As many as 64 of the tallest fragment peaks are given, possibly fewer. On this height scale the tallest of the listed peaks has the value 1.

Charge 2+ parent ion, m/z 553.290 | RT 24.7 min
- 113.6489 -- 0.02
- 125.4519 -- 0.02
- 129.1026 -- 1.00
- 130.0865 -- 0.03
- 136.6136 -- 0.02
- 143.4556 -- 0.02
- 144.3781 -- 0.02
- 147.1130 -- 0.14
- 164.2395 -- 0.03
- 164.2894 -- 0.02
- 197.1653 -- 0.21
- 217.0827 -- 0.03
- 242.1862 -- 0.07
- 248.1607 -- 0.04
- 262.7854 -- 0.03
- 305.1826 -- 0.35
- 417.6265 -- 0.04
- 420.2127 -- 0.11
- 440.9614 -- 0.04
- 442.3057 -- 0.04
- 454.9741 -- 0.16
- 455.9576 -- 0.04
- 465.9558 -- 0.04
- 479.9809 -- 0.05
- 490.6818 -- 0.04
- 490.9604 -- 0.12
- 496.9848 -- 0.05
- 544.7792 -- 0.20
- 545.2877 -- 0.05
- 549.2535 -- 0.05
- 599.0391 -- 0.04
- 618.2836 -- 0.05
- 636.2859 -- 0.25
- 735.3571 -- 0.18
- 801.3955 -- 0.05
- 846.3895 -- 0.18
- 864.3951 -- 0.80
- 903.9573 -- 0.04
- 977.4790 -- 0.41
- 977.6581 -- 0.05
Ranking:
  KIEVSEDGTK	0.99
Modified residues: none
Elemental formula: C46H80N12O19
Monoisotopic mass: 1104.5663 Da
Explained intensity: 76%
Cleavages seen: 9 of 9
Source protein: Glia-derived nexin (SERPINE2, P07093)
Protein positions: 344-353
Species: Homo sapiens
Precursor neutral mass: 1104.565 Da
Residues the ladder does not order: none
Annotated peaks:
- y1+ +K, 147.1130
- y2+ +T, 248.1607
- y3+ +G, 305.1826
- y4+ +D, 420.2127
- y5+ +E, 549.2535
- y6+ +S, 636.2859
- y7+ +V, 735.3571
- y8+ +E, 864.3951
- y9+ +I, 977.4790
- b2+ +KI, 242.1862
- b7+, 801.3955
- y1-H2O+, 129.1026
- y1-NH3+, 130.0865
- y8-H2O+, 846.3895
- precursor-NH3++, 544.7792
- internal-SE, 217.0827

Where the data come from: Species: Homo sapiens. Method used for fragmentation: HCD.